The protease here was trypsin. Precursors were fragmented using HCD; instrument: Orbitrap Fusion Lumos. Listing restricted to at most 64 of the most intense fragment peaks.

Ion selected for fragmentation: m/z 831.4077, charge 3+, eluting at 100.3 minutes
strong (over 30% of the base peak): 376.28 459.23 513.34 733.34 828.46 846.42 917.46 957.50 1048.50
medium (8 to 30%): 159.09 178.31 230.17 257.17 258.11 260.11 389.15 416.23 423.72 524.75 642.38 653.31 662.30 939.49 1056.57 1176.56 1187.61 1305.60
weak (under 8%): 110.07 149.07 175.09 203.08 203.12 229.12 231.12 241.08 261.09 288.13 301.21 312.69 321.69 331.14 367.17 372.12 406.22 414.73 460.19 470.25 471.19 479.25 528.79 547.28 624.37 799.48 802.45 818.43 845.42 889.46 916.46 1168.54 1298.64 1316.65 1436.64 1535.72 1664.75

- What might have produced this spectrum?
  #1 [TMT6plex]-ADMDALAMQEMVEWEHK[TMT6plex]: high, 99%

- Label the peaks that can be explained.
  b7 (917.46); b5 (733.34); y2 (513.34); b6 (846.42); y1 (376.28); b8 (1048.50); y5 (957.50); y4 (828.46); b4 (662.30); y3 (642.38); intact tag (230.17); y6 (1056.57); int QE (258.11); b10 (1305.60); y2(2+) (257.17); int MQE (389.15); y7 (1187.61); int MQ (260.11); y5-H2O (939.49); b9 (1176.56); imm(W) (159.09); b2 (416.23); y8 (1316.65); y3-H2O (624.37); b11 (1436.64); a6 (818.43); imm(H) (110.07); y3-H2O(2+) (312.69); y5(2+) (479.25); y5-H2O(2+) (470.25); y4(2+) (414.73); y4-NH3(2+) (406.22); int AM (203.08); int AMQ (331.14); int AMQE (460.19); y3(2+) (321.69); b3 (547.28); b12 (1535.72); a7 (889.46); b1 (301.21); y6(2+) (528.79); int VE (229.12); y8-H2O (1298.64); int MV-CO (203.12); int AM-CO (175.09); int EM (261.09); int MV (231.12); b13 (1664.75)

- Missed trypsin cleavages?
  None present.

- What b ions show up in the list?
  b1, b2, b3, b4, b5, b6, b7, b8, b9, b10, b11, b12 and b13.